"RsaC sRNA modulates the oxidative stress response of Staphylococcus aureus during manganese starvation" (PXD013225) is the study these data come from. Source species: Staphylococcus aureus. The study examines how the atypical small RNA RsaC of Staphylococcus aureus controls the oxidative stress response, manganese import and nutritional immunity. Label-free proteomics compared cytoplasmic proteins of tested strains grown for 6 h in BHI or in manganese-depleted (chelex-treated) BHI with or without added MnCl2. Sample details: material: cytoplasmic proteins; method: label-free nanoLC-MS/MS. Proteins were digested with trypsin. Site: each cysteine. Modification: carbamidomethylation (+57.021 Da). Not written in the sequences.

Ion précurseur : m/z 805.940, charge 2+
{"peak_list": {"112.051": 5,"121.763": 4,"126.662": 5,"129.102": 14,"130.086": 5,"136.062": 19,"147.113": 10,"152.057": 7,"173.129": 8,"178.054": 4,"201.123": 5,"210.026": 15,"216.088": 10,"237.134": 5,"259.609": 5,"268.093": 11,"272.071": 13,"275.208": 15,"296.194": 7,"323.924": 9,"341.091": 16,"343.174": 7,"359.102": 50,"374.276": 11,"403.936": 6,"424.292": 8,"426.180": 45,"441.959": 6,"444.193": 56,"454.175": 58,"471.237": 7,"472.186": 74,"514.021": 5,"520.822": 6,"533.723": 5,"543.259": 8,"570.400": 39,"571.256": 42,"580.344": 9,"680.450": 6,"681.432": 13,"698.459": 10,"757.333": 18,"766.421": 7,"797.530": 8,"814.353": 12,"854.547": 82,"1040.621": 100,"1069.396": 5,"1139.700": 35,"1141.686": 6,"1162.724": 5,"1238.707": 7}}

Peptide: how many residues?
Residues: 14.

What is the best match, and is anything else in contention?
[Gln->pyro-Glu]-QCSIVWGVQPVVKK
Chance of being right: 0.99

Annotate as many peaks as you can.
129.102 y1-H2O; 130.086 y1-NH3; 147.113 y1; 173.129 int SI-CO; 201.123 int SI; 272.071 b2; 275.208 y2; 296.194 int PVV; 341.091 b3-H2O; 359.102 b3; 374.276 y3; 424.292 int PVVK; 444.193 a4; 454.175 b4-H2O; 471.237 int WGVQ; 472.186 b4; 520.822 y9++; 543.259 a5; 570.400 y5; 571.256 b5; 681.432 y6-NH3; 698.459 y6; 757.333 b6; 797.530 y7; 814.353 b7; 854.547 y8; 1040.621 y9; 1139.700 y10

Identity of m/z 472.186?
m/z 472.186 represents b4, namely the first 4 residues (QCSI), charge 1+.